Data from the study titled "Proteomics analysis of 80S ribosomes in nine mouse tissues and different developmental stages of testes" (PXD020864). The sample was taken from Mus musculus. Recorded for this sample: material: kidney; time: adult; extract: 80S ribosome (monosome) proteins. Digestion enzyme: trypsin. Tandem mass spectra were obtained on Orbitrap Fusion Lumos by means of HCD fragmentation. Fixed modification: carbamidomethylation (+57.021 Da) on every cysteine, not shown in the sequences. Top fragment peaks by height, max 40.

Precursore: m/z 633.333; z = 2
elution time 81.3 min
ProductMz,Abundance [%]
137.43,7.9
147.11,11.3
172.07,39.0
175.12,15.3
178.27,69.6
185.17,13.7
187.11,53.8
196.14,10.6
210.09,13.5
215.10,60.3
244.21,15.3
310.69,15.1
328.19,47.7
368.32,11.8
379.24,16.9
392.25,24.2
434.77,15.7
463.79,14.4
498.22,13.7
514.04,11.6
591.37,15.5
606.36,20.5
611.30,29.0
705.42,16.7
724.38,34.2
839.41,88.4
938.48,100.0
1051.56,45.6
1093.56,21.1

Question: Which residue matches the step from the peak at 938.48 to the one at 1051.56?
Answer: With a residue mass of 113.08, leucine or isoleucine (L/I) matches the gap of 113.08.

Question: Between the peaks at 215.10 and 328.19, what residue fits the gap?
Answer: The two peaks differ by 113.09; this matches leucine or isoleucine (L/I), residue mass 113.08.

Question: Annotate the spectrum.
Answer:
175.12,y1
498.22,y3
611.30,y4
724.38,y5
839.41,y6
938.48,y7
1051.56,y8
215.10,b2
328.19,b3
187.11,a2

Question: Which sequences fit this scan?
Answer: DVIVDLLCYR, probability 0.99

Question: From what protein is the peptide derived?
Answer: 2-oxoadipate dehydrogenase complex component E1 (Dhtkd1, A2ATU0), residues 423 to 432.